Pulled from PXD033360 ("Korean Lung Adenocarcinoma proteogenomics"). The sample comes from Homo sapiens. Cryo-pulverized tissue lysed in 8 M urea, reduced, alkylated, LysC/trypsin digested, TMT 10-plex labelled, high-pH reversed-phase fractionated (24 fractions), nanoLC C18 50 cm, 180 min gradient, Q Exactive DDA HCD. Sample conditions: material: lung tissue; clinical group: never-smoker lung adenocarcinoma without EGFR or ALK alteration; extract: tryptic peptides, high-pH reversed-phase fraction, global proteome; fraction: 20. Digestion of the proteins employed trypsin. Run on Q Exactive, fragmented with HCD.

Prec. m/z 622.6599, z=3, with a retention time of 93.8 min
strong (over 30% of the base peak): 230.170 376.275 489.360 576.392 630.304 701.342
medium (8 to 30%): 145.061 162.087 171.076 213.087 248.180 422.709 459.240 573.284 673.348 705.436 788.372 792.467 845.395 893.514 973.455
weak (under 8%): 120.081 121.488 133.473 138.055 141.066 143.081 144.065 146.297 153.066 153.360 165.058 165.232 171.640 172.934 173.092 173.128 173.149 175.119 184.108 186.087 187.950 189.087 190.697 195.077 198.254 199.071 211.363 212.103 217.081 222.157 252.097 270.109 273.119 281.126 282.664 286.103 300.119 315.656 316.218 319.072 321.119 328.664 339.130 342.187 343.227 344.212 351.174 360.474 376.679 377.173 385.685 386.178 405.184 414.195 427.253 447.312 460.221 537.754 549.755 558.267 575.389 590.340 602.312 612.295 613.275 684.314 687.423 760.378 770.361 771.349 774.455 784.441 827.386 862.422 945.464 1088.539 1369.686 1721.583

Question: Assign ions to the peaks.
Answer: 145.061 is internal-SG, 171.076 is internal-TS-H2O, 186.087 is internal-GQ, 189.087 is internal-TS, 199.071 is internal-SE-H2O, 217.081 is internal-SE, 230.170 is whole tag, 273.119 is internal-SGQ, 316.218 is a1, 344.212 is b1, 376.275 is y1, 459.240 is b2, 489.360 is y2, 573.284 is b3, 576.392 is y3, 602.312 is a4, 612.295 is b4-H2O, 613.275 is b4-NH3, 630.304 is b4, 673.348 is a5, 684.314 is b5-NH3, 687.423 is y4-H2O, 701.342 is b5, 705.436 is y4, 760.378 is a6, 770.361 is b6-H2O, 771.349 is b6-NH3, 774.455 is y5-H2O, 788.372 is b6, 792.467 is y5, 827.386 is b7-H2O, 845.395 is b7, 893.514 is y6, 945.464 is a8, 973.455 is b8

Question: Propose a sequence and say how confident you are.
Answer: [+229.1629]-NDNGASGQTSESIK[+229.1629]
Estimated confidence: 99%